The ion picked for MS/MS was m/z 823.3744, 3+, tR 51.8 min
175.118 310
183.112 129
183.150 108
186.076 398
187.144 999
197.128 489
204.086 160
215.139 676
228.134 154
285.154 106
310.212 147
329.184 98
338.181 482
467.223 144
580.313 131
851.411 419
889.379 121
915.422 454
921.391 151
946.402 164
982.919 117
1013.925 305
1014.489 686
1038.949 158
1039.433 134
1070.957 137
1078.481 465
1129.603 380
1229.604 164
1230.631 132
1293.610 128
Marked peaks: 175.118 y1, 187.144 a2, 197.128 b2-H2O, 215.139 b2, 228.134 LN internal, 310.212 b3-H2O, 338.181 y2, 467.223 y3, 580.313 y4, 915.422 y7, 921.391 y15++, 1013.925 y17++, 1014.489 y8-CH4SO, 1038.949 y18-CH4SO++, 1070.957 y18++, 1078.481 y8, 1293.610 y10
Putative IDs:
1) ITLNANC[+57.0215]GSDESKYSTM[+15.9949]LEYR (99%)
Theoretical neutral mass: 2467.0995 Da | Precursor error: +0.7 ppm | Backbone bonds with an ion: 11 of 20 | Observed mass: 2467.101 Da | Order taken from the database: I1-T2, A5-N6, C7-E11, S12-K13, S15-M17

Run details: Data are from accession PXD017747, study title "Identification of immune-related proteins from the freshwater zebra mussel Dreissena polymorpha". Sample source (organism): Dreissena polymorpha. The enzyme used for digestion was trypsin. These spectra were measured on Q Exactive HF.